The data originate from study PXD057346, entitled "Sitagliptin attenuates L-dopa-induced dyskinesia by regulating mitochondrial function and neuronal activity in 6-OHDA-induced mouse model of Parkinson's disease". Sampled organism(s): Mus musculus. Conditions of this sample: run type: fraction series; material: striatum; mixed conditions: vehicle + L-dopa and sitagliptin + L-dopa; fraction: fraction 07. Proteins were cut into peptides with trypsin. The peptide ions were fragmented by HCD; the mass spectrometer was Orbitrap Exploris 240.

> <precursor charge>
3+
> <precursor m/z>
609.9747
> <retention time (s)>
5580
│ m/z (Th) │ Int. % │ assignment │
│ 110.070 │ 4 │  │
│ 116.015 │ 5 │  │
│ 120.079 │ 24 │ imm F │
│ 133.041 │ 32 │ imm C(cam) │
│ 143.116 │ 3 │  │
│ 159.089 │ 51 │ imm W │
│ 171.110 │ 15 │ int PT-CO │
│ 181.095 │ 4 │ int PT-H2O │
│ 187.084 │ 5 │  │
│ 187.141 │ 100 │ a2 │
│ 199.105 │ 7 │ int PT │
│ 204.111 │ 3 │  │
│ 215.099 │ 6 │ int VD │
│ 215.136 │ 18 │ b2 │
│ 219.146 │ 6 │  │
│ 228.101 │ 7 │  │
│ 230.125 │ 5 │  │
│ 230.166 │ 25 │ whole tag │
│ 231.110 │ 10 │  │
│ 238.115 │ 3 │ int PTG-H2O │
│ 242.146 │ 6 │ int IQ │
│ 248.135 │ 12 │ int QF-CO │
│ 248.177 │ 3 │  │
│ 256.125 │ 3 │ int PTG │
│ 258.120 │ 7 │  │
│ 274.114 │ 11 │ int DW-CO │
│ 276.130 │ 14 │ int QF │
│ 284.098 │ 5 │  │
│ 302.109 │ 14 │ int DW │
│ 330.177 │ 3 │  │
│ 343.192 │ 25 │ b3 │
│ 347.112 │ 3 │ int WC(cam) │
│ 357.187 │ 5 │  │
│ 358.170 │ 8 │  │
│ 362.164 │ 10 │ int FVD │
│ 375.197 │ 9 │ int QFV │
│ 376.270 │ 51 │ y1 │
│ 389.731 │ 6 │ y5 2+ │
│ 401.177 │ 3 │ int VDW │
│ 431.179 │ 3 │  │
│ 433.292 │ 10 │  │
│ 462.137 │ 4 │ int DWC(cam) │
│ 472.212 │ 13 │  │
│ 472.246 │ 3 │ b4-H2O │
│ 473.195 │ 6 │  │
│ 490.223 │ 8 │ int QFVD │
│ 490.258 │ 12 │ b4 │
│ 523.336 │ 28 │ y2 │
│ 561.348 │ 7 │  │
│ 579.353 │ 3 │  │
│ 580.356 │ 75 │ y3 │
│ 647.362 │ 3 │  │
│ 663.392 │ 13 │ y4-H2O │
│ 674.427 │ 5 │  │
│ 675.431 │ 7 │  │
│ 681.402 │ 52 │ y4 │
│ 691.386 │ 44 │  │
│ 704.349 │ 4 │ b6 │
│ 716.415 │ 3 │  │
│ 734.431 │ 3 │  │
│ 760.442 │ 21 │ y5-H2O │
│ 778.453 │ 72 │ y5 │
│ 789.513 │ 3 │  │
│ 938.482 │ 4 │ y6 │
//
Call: TIQFVDWC(cam)PTGFK(tmt), high
Calculated mass: 1826.9228 Da | Precursor error: -11.2 ppm | Matched intensity: 80% | Cleavages seen: 10 of 12 | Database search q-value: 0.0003